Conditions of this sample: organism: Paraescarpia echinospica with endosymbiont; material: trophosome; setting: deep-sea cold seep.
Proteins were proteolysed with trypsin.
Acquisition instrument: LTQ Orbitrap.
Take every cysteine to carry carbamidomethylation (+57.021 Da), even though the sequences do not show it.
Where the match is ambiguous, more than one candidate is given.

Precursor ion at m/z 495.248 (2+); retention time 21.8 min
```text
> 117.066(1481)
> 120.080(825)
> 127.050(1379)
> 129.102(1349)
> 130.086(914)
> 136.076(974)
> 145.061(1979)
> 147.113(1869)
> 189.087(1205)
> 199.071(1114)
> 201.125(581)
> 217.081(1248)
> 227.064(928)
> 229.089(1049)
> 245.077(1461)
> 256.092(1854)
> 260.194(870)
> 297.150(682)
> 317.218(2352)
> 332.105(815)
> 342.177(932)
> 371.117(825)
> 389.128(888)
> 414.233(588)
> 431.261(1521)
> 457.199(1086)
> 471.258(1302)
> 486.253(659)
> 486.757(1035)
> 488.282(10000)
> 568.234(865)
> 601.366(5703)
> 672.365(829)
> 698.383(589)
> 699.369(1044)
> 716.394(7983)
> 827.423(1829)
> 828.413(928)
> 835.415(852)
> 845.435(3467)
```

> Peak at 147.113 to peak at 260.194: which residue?
The interval measures 113.081 and matches leucine or isoleucine (L/I), residue mass 113.084.

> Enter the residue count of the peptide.
The peptide has 10 residues.

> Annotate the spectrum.
117.066  a2+
127.050  b2-H2O+
129.102  y1-H2O+
130.086  y1-NH3+
145.061  b2+
147.113  y1+
189.087  int. SE-CO
199.071  int. SE-H2O
217.081  int. SE
227.064  int. ED-H2O
245.077  int. ED
256.092  b3-H2O+
260.194  y2+
317.218  y3+
342.177  int. LGNG
371.117  b4-H2O+
389.128  b4+
414.233  y4-NH3+
431.261  y4+
471.258  y5-NH3+
488.282  y5+
601.366  y6+
698.383  y7-H2O+
699.369  y7-NH3+
716.394  y7+
827.423  y8-H2O+
828.413  y8-NH3+
845.435  y8+

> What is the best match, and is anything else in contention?
GSEDLGNGLK - 99%

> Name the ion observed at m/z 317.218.
At m/z 317.218 the ion is y3+, which denotes the last 3 residues (GLK), charge 1+.

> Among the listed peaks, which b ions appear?
b2 and b4.